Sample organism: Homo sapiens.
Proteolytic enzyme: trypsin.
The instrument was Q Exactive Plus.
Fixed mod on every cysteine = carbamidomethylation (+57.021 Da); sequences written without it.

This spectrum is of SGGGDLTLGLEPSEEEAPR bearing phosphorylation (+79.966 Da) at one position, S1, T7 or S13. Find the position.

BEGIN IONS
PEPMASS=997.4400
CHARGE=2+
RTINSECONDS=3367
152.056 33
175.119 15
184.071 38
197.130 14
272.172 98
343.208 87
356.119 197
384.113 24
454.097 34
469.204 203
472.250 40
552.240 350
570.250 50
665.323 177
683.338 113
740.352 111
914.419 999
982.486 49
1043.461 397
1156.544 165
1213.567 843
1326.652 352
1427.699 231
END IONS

Position of the modification: S1. Written out: S(ph)GGGDLTLGLEPSEEEAPR. S1, not T7, is consistent with b5 at 454.097 and y13 at 1427.699. Evidence: y8 at 914.419, y9 at 1043.461 and y11 at 1213.567. Fits S1. Does not fit S13.

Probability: 0.99
Annotated peaks:
  175.119 y1
  272.172 y2
  343.208 y3
  472.250 y4
  914.419 y8
  1043.461 y9
  1156.544 y10
  1213.567 y11
  1326.652 y12
  1427.699 y13
  454.097 b5
  184.071 b3-H3PO4
  356.119 b5-H3PO4
  469.204 b6-H3PO4
  570.250 b7-H3PO4
  683.338 b8-H3PO4
  740.352 b9-H3PO4
  982.486 b11-H3PO4